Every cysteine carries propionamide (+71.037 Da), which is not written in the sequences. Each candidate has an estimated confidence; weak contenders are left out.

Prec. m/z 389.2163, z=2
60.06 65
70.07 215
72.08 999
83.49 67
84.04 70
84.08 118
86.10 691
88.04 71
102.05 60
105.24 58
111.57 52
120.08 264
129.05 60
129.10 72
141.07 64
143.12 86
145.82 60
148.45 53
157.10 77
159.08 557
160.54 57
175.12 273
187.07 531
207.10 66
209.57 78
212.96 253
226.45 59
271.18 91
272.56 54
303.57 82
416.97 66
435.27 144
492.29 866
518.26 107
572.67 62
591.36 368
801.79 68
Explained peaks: imm. V at 72.08 | imm. L/I at 86.10 | a1 at 88.04 | imm. F at 120.08 | internal VG-CO at 129.10 | internal VG at 157.10 | a2 at 159.08 | y1 at 175.12 | b2 at 187.07 | y2-NH3 at 271.18 | y3 at 435.27 | y4 at 492.29 | y5 at 591.36
Peptide call: DAVGFLR 95%
Modified residues: none
Theoretical neutral mass: 776.4181 Da
Intensity explained: 72%
Bond coverage: 4 of 6
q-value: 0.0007

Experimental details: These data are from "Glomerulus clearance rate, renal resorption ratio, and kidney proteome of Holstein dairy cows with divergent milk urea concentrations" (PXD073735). Taxon: Bos taurus. Sample conditions: strain: German Holstein; material: kidney cortex and medulla; medium: total mixed ration, 15% crude protein. Enzymatic digestion was performed using trypsin. Run on Q Exactive HF.